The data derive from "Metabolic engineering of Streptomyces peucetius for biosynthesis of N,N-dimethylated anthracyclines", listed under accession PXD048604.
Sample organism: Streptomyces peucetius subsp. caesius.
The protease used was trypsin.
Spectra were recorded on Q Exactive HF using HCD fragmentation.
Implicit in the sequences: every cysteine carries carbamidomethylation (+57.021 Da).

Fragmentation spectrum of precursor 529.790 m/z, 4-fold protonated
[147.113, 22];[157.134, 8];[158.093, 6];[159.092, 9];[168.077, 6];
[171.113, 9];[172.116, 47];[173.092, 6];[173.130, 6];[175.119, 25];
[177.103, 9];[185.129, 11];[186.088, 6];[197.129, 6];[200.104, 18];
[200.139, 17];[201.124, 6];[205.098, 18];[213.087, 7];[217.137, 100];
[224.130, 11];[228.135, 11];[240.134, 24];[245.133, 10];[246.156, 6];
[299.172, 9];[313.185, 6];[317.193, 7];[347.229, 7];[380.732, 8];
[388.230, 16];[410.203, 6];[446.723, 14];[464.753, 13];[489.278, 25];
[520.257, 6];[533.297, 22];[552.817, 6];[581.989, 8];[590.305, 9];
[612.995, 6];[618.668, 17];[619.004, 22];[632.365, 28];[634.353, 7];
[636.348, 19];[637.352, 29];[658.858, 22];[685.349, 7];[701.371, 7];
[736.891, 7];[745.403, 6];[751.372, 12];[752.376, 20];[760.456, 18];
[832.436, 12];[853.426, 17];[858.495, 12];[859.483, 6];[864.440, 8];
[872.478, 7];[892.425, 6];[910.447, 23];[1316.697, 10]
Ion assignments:
147.113 → y1
347.229 → y3
533.297 → y5
632.365 → y6
760.456 → y7
380.732 → y7(2+)
552.817 → y11(2+)
1316.697 → y13
658.858 → y13(2+)
872.478 → y17(2+)
581.989 → y17(3+)
245.133 → b2
217.137 → a2
299.172 → int. IQG
Potential peptides:
  MIQGLEKPDSGSIKVGETVK | 0.90
Chemical formula: C91H158N24O31S
Backbone bonds with an ion: 9 of 19
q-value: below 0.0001
Measured neutral mass: 2115.131 Da
Probable co-eluting peptide: FGTDFTAAAR [z=2] - y1 175.119, b2 205.098, y2 246.156, y3 317.193, y4 388.230, y5 489.278, y6 636.348, y7 751.372